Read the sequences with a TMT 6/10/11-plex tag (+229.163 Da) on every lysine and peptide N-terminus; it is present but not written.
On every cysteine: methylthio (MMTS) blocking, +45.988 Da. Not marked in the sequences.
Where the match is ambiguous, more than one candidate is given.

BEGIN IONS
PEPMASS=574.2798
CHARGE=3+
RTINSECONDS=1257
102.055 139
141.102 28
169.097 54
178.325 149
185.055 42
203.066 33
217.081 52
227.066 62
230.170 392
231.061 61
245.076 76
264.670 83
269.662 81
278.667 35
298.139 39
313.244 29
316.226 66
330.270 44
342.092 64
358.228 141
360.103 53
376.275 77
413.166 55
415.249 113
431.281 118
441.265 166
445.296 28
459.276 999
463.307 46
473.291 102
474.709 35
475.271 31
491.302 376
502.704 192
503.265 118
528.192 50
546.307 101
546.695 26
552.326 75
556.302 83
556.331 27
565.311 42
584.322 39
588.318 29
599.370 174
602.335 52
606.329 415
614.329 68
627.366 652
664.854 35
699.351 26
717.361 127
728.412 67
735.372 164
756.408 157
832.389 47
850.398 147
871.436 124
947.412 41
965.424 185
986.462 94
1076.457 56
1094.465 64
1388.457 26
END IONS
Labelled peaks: 491.302 y2 +KD | 606.329 y3 +D | 735.372 y4 +E | 850.398 y5 +D | 965.424 y6 +D | 1094.465 y7 +E | 358.228 b2 +GA | 459.276 b3 +T | 556.331 b4 +P | 627.366 b5 +A | 756.408 b6 +E | 871.436 b7 +D | 986.462 b8 +D | 473.291 y2-H2O | 588.318 y3-H2O | 717.361 y4-H2O | 832.389 y5-H2O | 947.412 y6-H2O | 1076.457 y7-H2O | 441.265 b3-H2O | 431.281 a3 | 599.370 a5 | 728.412 a6 | 141.102 int PA-CO | 169.097 int PA | 203.066 int DD-CO | 217.081 int ED-CO | 227.066 int ED-H2O | 231.061 int DD | 245.076 int ED | 298.139 int PAE | 342.092 int EDD-H2O | 360.103 int EDD | 413.166 int PAED | 528.192 int PAEDD | 584.322 int EDK-H2O | 602.335 int EDK | 102.055 imm. E | 230.170 intact tag
Peptide: GATPAEDDEDKD (99%)
Mods: only the fixed ones | Elemental formula: C65[13C]8H115N15[15N]2O30 | Monoisotopic mass: 1719.8205 Da | Precursor mass error: -1.7 ppm | Explained intensity: 78% | Protein: Elongation factor 1-delta (Eef1d, P57776) | Protein positions: 145-156

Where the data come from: Source species: Mus musculus. The sample: strain: C57BL/6J; material: quadriceps muscle; extract: TiO2 phosphopeptide enrichment (acetyl-lysine flow-through); sex: female; mixed groups: young, aged, aged + Corylin, pooled reference. Proteolytic enzyme: trypsin. For these measurements the instrument was Orbitrap Fusion Lumos.